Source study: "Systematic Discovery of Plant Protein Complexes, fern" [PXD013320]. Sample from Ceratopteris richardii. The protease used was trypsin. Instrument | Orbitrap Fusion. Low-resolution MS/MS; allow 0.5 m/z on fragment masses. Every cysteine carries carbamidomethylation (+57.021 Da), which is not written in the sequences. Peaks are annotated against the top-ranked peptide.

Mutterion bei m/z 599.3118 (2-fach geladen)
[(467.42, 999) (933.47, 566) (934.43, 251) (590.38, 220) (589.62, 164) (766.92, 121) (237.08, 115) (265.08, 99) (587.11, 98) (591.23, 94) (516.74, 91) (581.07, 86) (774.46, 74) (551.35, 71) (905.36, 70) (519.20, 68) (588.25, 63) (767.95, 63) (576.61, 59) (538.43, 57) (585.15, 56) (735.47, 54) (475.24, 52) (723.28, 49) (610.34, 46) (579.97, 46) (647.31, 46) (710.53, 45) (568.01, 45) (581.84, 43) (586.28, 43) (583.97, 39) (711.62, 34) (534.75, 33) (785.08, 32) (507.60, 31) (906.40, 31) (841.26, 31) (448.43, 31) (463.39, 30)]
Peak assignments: y5 610.34 | y6 723.28 | y8 933.47 | y8 2+ 467.42 | b2 265.08 | b4 475.24 | b6 735.47 | a2 237.08 | prec-H2O 2+ 590.38 | y8 M+1 934.43
Matches:
#1 TYPILFDNSK: 90%
Elemental formula: C56H84N12O17; Error: +1.1 ppm; Explained intensity: 58%; Source protein: Uncharacterized protein (KP509_30G051600, A0A8T2R2D8); Organism: Ceratopteris richardii; Measured neutral mass: 1196.609 Da; Residues whose order the peaks leave open: T1-Y2, P3-I4, D7-K10